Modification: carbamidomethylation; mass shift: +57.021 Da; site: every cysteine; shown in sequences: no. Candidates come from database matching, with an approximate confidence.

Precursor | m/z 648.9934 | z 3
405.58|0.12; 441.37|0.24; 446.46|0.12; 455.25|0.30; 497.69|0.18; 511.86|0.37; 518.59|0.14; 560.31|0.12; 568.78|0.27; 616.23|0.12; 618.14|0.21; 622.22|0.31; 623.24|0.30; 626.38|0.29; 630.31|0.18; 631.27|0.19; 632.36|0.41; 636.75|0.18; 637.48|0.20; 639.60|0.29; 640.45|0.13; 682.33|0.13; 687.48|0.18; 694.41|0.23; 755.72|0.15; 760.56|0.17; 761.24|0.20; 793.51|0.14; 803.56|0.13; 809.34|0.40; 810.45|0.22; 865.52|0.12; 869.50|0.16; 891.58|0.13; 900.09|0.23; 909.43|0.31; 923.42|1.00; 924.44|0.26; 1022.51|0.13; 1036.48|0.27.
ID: YKDFQQVLNDADTFIK (near certain)
Mods: none
Calculated mass: 1943.9629 Da
Precursor error: -2.3 ppm
Intensity explained: 52%
Backbone bonds with an ion: 6 of 15
Order taken from the database: Y1-Q5, Q6-V7, A11-I15
Peak assignments:
mz,ion
694.41,y(6)
809.34,y(7)
923.42,y(8)
1036.48,y(9)
632.36,y(11)^2+
682.33,b(5)
909.43,b(7)
455.25,b(7)^2+
1022.51,b(8)
511.86,b(8)^2+
626.38,b(10)^2+
900.09,b(15)^2+
687.48,y(12)-18^2+
568.78,b(9)^2+ or y(10)^2+
924.44,y(8) 13C

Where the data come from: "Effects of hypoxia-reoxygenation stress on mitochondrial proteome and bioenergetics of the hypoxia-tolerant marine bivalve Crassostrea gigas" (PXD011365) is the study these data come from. The sample was prepared from Magallana gigas. The peptides result from digestion with trypsin. Fragment m/z values are accurate only to about 0.5.